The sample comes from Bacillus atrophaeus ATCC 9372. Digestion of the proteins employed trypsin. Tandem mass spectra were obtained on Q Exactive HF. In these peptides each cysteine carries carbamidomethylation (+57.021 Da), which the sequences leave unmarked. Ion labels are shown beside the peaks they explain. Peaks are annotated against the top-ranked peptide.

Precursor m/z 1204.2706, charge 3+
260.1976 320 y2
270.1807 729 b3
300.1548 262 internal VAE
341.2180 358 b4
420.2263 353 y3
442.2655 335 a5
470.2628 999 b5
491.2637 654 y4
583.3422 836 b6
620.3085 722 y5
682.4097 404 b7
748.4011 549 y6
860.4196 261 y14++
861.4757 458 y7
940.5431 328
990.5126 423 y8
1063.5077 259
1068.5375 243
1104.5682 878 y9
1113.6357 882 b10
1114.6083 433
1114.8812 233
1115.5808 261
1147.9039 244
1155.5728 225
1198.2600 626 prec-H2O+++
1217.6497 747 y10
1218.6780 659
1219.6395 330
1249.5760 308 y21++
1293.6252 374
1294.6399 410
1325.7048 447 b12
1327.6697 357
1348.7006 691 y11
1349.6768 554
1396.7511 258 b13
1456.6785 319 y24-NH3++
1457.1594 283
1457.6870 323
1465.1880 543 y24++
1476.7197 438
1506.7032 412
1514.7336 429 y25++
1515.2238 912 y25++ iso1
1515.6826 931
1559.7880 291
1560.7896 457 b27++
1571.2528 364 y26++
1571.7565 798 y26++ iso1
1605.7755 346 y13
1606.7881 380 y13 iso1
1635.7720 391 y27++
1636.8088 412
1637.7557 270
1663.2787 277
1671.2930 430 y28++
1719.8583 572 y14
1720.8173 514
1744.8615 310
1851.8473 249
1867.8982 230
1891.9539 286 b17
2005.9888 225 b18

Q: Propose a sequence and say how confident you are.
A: GLVAEIVFQRPDAYNAFNEQMLNELKEACIK
Probability correct: 0.99

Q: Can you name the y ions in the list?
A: y2, y3, y4, y5, y6, y7, y8, y9, y10, y11, y13, y14, y21, y24, y25, y26, y27 and y28.

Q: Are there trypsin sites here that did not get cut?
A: The count is 1, after K26.

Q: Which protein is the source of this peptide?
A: Enoyl-CoA hydratase (BATR1942_02560, A0ABM5LUZ2), residues 10 to 40.